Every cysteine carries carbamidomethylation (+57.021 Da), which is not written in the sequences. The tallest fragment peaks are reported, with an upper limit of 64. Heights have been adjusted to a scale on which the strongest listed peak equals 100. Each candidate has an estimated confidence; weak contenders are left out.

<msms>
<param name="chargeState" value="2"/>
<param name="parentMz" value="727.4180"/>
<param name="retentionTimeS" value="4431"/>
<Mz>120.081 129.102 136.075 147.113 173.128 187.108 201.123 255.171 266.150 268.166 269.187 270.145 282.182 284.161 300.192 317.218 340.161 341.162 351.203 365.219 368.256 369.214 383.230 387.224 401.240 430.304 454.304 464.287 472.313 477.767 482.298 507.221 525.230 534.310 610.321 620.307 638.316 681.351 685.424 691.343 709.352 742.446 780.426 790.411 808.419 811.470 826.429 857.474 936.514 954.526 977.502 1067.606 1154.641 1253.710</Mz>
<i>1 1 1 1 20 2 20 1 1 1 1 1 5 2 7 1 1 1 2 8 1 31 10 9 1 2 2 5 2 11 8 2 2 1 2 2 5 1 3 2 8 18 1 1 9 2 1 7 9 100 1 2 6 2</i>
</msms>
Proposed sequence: TVVSIPN[+0.9840]GPSALAVK
Reliability: almost certain, 99%
Runners-up: nothing close
Mods: deamidation on N7
Molecular formula: C65H112N16O21
Error: +1.8 ppm
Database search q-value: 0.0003
Precursor neutral mass: 1452.821 Da
What each peak is: 147.113: y1 +K, 317.218: y3 +AV, 430.304: y4 +L, 685.424: y7 +PSA, 742.446: y8 +G, 857.474: y9 +N[+0.9840], 954.526: y10 +P, 477.767: y10++, 1067.606: y11 +I, 534.310: y11++, 1154.641: y12 +S, 1253.710: y13 +V, 201.123: b2 +TV, 300.192: b3 +V, 387.224: b4 +S, 129.102: y1-H2O, 936.514: y10-H2O, 282.182: b3-H2O, 369.214: b4-H2O, 482.298: b5-H2O, 173.128: a2, 187.108: int VS, 525.230: int PN[+0.9840]GPSA

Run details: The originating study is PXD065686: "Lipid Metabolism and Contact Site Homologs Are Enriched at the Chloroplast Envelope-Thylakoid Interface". The sample originates from Lathyrus oleraceus. The sample: material: chloroplast membrane fraction; extract: sucrose gradient membrane fraction, in-gel tryptic digest. Digested with trypsin. Measured on Orbitrap Eclipse.